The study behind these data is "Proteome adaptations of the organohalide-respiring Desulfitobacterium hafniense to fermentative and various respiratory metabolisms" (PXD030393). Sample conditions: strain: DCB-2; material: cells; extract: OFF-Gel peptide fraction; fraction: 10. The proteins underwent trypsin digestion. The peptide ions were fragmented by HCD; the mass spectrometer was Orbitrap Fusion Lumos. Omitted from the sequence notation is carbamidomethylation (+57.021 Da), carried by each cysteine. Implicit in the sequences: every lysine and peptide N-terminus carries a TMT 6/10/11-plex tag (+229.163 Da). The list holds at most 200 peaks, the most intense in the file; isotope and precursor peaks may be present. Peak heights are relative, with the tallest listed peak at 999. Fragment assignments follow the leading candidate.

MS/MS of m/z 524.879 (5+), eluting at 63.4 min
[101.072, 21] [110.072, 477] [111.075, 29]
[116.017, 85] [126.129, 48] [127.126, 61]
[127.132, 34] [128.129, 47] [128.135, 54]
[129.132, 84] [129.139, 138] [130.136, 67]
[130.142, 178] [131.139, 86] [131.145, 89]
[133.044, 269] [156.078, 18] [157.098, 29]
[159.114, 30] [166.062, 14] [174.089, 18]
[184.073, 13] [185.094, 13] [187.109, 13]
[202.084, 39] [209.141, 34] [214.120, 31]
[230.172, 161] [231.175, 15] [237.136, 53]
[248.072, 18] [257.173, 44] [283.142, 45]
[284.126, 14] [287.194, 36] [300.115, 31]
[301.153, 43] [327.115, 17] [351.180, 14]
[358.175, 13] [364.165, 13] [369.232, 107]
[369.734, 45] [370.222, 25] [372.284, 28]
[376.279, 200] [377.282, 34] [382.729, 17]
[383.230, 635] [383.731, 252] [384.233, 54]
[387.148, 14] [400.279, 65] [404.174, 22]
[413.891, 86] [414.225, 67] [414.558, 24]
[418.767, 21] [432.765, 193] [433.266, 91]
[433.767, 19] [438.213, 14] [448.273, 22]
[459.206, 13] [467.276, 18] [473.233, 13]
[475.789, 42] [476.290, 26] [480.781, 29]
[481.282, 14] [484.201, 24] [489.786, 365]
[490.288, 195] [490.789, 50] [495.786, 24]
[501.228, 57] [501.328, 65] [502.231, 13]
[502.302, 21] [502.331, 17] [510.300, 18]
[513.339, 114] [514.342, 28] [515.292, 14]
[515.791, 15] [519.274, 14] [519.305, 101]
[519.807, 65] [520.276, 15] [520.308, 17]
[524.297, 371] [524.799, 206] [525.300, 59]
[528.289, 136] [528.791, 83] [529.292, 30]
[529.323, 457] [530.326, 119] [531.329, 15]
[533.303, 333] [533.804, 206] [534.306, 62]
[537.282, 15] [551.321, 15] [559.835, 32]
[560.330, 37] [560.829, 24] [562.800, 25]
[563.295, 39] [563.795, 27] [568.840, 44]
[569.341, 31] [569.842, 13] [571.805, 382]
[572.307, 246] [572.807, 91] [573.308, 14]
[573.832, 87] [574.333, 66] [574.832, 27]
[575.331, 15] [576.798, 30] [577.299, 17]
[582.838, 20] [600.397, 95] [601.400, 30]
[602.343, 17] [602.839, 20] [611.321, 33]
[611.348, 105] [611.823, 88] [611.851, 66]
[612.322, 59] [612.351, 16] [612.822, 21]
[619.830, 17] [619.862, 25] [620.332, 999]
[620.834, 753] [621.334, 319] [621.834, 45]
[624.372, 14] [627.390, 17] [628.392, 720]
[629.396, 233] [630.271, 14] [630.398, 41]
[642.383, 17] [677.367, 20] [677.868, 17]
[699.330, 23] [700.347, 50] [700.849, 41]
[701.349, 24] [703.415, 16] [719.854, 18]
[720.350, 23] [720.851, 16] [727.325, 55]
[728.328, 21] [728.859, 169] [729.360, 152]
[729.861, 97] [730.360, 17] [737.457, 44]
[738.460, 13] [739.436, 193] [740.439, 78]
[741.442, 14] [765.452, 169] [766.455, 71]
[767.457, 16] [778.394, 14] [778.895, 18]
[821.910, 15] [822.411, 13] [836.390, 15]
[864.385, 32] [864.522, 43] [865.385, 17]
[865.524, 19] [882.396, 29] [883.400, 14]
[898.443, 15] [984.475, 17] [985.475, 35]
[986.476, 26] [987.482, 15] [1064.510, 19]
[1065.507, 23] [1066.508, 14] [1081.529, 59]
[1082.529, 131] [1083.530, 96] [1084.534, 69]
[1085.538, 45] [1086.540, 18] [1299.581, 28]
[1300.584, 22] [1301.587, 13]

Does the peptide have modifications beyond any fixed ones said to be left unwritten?
Modifications to report: none.

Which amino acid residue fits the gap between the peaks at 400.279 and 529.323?
The distance between the peaks is 129.044, which fits the residue mass of glutamate (E), 129.043.

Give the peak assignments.
376.28: y1 +K
513.34: y2 +H
257.17: y2^2
642.38: y3 +E
739.44: y4 +P
370.22: y4^2
448.27: y5^2 +R
528.29: y6^2 +C
571.81: y7^2 +S
620.33: y8^2 +P
413.89: y8^3
700.35: y9^2 +C
728.86: y10^2 +G
778.39: y11^2 +V
821.91: y12^2 +S
287.19: b1 +G
400.28: b2 +L
529.32: b3 +E
628.39: b4 +V
765.45: b5 +H
383.23: b5^2
864.52: b6 +V
432.77: b6^2
489.79: b7^2 +N
533.30: b8^2 +S
582.84: b9^2 +V
611.35: b10^2 +G
624.37: y3-H2O
562.80: y7-H2O^2
563.30: y7-NH3^2
611.32: y8-H2O^2
611.82: y8-NH3^2
719.85: y10-H2O^2
720.35: y10-NH3^2
480.78: b7-H2O^2
573.83: b9-H2O^2
602.34: b10-H2O^2
602.84: b10-NH3^2
372.28: a2
501.33: a3
600.40: a4
737.46: a5
157.10: VG internal
159.11: SV-CO internal
174.09: NS-CO internal
184.07: NS-H2O internal
185.09: PS internal
187.11: SV internal
202.08: NS internal
209.14: VH-CO internal
214.12: VN internal
237.14: VH internal
248.07: SC internal
283.14: VNS-H2O internal
301.15: VNS internal
351.18: HVN internal
358.18: NSVG internal
364.17: PEH internal
404.17: SCR internal
438.21: HVNS internal
501.23: PSCR internal
727.33: PSCRPE internal
110.07: immonium H
133.04: immonium C(cam)
230.17: tag ion
126.13: reporter
127.13: reporter
127.13: reporter
128.13: reporter
128.14: reporter
129.13: reporter
129.14: reporter
130.14: reporter
130.14: reporter
131.14: reporter
131.15: reporter
111.08: immonium H+i
231.18: tag ion+i
377.28: y1+i
383.73: b5^2+i
384.23: b5^2+2i
414.23: y8^3+i
414.56: y8^3+2i
433.27: b6^2+i
433.77: b6^2+2i
481.28: b7-H2O^2+i
490.29: b7^2+i
490.79: b7^2+2i
502.23: PSCR internal+i
502.33: a3+i
514.34: y2+i
528.79: y6^2+i
529.29: y6^2+2i
530.33: b3+i
531.33: b3+2i
533.80: b8^2+i
534.31: b8^2+2i
563.80: y7-NH3^2+i
572.31: y7^2+i
572.81: y7^2+2i
573.31: y7^2+3i
574.33: b9-H2O^2+i
574.83: b9-H2O^2+2i
575.33: b9-H2O^2+3i
601.40: a4+i
611.85: b10^2+i
612.32: y8-NH3^2+i
612.35: b10^2+2i
612.82: y8-NH3^2+2i
620.83: y8^2+i
621.33: y8^2+2i
621.83: y8^2+3i
629.40: b4+i
630.40: b4+2i
700.85: y9^2+i
701.35: y9^2+2i
720.85: y10-NH3^2+i
728.33: PSCRPE internal+i
729.36: y10^2+i
729.86: y10^2+2i
730.36: y10^2+3i
738.46: a5+i
740.44: y4+i
741.44: y4+2i
766.46: b5+i
767.46: b5+2i
778.90: y11^2+i
822.41: y12^2+i
865.52: b6+i

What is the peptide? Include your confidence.
GLEVHVNSVGCPSCRPEHK - 99%

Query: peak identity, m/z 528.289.
m/z 528.289 is due to y6^2, that is, the last 6 residues (CRPEHK), charge 2+.

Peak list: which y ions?
y1, y2, y3, y4, y5, y6, y7, y8, y9, y10, y11 and y12.